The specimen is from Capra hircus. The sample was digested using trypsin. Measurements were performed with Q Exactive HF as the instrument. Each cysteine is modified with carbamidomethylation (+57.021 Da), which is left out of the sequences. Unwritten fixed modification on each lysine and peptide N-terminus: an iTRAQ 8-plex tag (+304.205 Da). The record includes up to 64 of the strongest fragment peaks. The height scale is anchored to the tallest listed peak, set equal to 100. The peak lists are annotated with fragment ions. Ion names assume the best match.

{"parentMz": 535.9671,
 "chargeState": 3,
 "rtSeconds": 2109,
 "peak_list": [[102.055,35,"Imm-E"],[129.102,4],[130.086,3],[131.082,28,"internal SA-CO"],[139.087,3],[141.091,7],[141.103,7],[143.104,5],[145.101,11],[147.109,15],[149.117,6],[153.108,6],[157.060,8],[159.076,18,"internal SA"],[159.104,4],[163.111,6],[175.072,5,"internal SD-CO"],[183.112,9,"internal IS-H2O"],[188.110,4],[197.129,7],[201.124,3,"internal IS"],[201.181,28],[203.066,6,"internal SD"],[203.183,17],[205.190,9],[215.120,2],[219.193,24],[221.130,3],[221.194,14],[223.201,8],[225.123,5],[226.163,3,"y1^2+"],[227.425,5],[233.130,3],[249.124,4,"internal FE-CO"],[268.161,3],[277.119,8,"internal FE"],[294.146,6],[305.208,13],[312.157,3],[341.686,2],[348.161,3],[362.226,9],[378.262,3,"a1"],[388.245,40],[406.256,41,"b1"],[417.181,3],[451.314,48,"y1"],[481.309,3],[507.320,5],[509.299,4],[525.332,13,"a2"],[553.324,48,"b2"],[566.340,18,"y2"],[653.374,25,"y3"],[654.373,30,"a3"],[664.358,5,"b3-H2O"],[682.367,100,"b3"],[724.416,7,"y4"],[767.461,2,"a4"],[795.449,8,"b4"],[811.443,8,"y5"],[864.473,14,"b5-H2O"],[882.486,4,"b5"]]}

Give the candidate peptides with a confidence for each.
TFEISASDK (confidence 99%)

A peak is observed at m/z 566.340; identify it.
The peak at m/z 566.340 is y2: the last 2 residues (DK), charge 1+.

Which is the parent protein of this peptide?
Switch-associated protein 70 (SWAP70, A0A452DMG1), residues 283 to 291; it is shared, with other genes numbering 2.

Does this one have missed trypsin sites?
None were missed.